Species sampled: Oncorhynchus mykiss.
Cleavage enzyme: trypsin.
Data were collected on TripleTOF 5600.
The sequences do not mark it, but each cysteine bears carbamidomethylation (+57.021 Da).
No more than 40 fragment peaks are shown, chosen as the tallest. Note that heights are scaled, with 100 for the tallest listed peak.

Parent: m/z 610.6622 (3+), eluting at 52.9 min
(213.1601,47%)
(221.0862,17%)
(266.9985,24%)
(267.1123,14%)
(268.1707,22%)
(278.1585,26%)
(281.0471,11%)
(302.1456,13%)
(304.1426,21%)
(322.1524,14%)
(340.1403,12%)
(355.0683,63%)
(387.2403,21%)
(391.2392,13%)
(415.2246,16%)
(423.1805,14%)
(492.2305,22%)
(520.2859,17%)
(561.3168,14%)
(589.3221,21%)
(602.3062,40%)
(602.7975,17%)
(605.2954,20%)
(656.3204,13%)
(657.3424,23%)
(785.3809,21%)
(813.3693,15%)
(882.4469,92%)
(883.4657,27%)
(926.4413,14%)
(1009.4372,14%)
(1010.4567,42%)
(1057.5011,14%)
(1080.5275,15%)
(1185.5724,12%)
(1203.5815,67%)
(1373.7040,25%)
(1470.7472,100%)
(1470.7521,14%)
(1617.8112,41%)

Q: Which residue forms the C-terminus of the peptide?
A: Lysine, symbol K.

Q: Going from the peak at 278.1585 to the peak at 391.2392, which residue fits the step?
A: Observed difference: 113.0807. Matching residue: leucine or isoleucine (L/I). Residue mass: 113.0841.

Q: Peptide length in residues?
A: 16 residues in total.

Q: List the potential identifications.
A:
#1 VIFPGLPSHPQHELMK	secure

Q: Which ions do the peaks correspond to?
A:
278.16: y2
391.24: y3
520.29: y4
657.34: y5
882.45: y7
1203.58: y10
602.31: y10++
1373.70: y12
1470.75: y13
1617.81: y14
213.16: b2
1185.57: y10-H2O
304.14: PSH-H2O internal
322.15: PSH internal